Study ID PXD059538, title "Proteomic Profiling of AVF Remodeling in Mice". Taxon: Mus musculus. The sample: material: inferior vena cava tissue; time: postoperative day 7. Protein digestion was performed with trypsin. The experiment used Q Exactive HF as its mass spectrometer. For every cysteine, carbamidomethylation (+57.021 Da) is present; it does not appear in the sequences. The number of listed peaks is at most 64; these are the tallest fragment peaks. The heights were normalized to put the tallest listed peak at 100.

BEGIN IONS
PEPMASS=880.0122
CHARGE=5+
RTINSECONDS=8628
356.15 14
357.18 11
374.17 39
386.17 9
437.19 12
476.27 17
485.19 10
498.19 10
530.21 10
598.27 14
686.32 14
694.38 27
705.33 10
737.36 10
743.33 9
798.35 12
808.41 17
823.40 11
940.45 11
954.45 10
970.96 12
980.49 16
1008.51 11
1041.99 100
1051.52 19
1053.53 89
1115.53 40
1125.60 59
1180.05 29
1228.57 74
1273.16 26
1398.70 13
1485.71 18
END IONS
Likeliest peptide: VEQQEEILRPDTTDQGTPEFPEEELCSGKPFDAFTDLK (probable, 90%)
Modifications: only the fixed ones; Elemental formula: C191H291N47O70S; Bond coverage: 11 of 37; Protein match: Vitronectin (Vtn, P29788); Location: 130-167; Residues the ladder does not order: V1-Q3, Q4-E6, I7-R9, P10-T17, P21-L25, C26-K29, P30-D32, A33-F34, T35-K38
Annotation: int PEE 356.15, b3 357.18, int PEF 374.17, int EQQ 386.17, y4 476.27, int PEEE 485.19, int PDTTD 530.21, int PEEEL 598.27, y6 694.38, b6 743.33, b17²⁺ 970.96, y18²⁺ 1041.99, y9 1053.53, y19²⁺ 1115.53, b9 1125.60, y20²⁺ 1180.05, y21²⁺ 1228.57, y13 1485.71